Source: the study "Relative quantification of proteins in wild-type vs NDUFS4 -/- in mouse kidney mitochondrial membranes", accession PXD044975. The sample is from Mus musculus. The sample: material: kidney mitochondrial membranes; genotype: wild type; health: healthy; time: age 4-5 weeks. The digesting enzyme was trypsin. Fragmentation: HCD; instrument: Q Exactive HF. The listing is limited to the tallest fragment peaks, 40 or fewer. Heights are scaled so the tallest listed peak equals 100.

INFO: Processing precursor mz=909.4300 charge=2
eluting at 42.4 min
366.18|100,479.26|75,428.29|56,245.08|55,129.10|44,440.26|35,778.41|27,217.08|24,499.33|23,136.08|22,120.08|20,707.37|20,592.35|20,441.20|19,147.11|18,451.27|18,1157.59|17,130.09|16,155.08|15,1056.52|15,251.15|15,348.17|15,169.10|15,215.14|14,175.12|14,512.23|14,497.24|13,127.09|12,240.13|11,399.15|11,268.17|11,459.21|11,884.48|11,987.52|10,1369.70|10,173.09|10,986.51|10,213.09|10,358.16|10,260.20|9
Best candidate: DEITAMTGDGVNDAPALK
Reliability: confident
Alternative assignments: none found
Elemental formula: C75H124N20O30S; Calculated mass: 1816.8513 Da; Share of listed intensity explained: 40%; Bonds covered: 10 of 17; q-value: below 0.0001; Cleavage: one end was not made by the enzyme; Order taken from the database: D1-E2, A5-M6, G8-D9, G10-D13, P15-A16
Ion assignments: 129.10 = y1-18; 130.09 = y1-17; 147.11 = y1; 217.08 = a2; 240.13 = internal APA; 245.08 = b2; 260.20 = y2; 358.16 = b3; 428.29 = y4; 441.20 = b4-18; 459.21 = b4; 499.33 = y5; 512.23 = b5-18; 884.48 = y9; 1056.52 = y11; 1157.59 = y12